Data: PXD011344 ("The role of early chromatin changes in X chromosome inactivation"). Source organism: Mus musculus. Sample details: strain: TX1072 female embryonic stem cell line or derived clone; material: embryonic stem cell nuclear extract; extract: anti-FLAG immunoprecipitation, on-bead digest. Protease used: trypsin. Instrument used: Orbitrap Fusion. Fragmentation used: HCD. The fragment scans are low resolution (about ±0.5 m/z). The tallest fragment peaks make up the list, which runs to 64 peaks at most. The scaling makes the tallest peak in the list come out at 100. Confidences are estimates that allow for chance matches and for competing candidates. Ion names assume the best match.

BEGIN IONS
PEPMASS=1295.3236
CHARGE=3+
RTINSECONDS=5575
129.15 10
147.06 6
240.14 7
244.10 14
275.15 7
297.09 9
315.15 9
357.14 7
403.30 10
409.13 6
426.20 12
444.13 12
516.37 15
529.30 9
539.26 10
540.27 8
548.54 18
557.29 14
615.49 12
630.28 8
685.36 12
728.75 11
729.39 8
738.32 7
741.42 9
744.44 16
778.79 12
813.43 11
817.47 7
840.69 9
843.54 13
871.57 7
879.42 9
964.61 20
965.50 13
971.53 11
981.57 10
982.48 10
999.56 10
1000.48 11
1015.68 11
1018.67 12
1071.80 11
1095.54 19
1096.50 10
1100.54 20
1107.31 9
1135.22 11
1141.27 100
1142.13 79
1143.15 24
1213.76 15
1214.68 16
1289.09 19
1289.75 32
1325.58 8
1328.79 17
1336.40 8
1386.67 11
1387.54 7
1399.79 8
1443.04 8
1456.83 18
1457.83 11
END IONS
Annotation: 147.06 (y1); 275.15 (y2); 403.30 (y3); 516.37 (y4); 615.49 (y5); 744.44 (y6); 843.54 (y7); 1213.76 (y10); 1328.79 (y11); 1399.79 (y12); 1456.83 (y13); 1015.68 (y18^2); 1386.67 (y25^2); 315.15 (b3); 444.13 (b4); 557.29 (b5); 685.36 (b6); 813.43 (b7); 999.56 (b8); 871.57 (b15^2); 1214.68 (b21^2); 129.15 (y1-H2O); 297.09 (b3-H2O); 426.20 (b4-H2O); 539.26 (b5-H2O); 981.57 (b8-H2O); 982.48 (b8-NH3); 1095.54 (b9-NH3); 1325.58 (b11-NH3); 529.30 (a5); 971.53 (y8 or a8); 1100.54 (b19^2 or y9); 1336.40 (y24^2 or b24^2); 1289.75 (p-H2O^3); 1096.50 (b9-NH3 M+1); 1457.83 (y13 M+1)
Rank 1: EANELQQWITEKEAALTN[Deamidated]EEVGADLEQVEVLQKK [fair, 70%]; or EANELQQWITEKEAALTNEEVGADLEQVEVLQKK with an M+1 precursor [speculative, 5%]; or another sequence or form [speculative, 25%]
Deamidation and a 13C precursor both add about 1 Da.
Precursor neutral mass: 3882.949 Da